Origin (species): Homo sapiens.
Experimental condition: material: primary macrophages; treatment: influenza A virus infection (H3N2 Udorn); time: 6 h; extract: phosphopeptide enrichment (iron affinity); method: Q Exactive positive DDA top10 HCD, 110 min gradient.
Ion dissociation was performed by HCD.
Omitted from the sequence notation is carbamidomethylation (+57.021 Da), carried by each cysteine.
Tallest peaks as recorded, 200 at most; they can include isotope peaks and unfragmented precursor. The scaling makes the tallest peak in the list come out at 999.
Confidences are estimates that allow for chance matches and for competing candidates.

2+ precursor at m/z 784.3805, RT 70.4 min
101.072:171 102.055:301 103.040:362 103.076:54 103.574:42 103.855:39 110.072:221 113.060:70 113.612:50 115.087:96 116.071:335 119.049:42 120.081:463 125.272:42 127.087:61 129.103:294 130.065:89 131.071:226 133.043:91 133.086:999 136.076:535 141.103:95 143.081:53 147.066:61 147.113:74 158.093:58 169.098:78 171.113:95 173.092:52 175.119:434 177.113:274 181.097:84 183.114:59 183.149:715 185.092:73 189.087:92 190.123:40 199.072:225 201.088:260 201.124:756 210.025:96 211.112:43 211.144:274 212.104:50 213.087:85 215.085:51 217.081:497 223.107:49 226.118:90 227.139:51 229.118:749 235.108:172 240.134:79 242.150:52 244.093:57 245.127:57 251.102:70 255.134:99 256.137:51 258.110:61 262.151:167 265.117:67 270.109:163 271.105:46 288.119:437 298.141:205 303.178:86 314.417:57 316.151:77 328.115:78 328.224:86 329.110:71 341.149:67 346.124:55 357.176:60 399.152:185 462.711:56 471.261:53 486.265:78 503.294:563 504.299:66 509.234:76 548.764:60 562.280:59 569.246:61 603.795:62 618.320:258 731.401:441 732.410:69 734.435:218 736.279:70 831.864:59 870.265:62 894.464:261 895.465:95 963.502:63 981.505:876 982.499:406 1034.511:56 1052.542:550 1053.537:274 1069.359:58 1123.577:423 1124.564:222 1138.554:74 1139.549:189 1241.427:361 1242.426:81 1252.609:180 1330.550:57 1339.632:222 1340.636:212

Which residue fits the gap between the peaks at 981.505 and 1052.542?
It works out to 71.037, which fits alanine (A) (residue mass 71.037).

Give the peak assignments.
y(1) at 175.119, y(2) at 262.151, y(4) at 503.294, y(5) at 618.320, y(6) at 731.401, y(7) at 894.464, y(8) at 981.505, y(9) at 1052.542, y(10) at 1123.577, y(10)^2+ at 562.280, y(11) at 1252.609, y(12) at 1339.632, b(2) at 229.118, b(3) at 316.151, y(1)-NH3 at 158.093, y(2)-NH3 at 245.127, y(4)-NH3 at 486.265, y(8)-H2O at 963.502, y(9)-H2O at 1034.511, b(2)-H2O at 211.112, b(3)-H2O at 298.141, b(6)-H2O at 569.246, a(2) at 201.124, internal-SEA-H2O at 270.109, internal-SEA at 288.119, internal-ESE-H2O at 328.115, internal-ESE at 346.124, internal-LDQ at 357.176, Q immonium at 101.072, E immonium at 102.055, Y immonium at 136.076, y(4) iso1 at 504.299, y(6) iso1 at 732.410, y(7) iso1 at 895.465, y(9) iso1 at 1053.537, y(12) iso1 at 1340.636

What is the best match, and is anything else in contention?
1. VESEAASYLDQISR (prob. 0.99)

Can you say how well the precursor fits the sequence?
Error in ppm: -3.9 (calculated m/z 784.3836).

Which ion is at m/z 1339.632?
At m/z 1339.632 the ion is y(12), which denotes the last 12 residues (SEAASYLDQISR), charge 1+.

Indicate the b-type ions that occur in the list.
b2 and b3.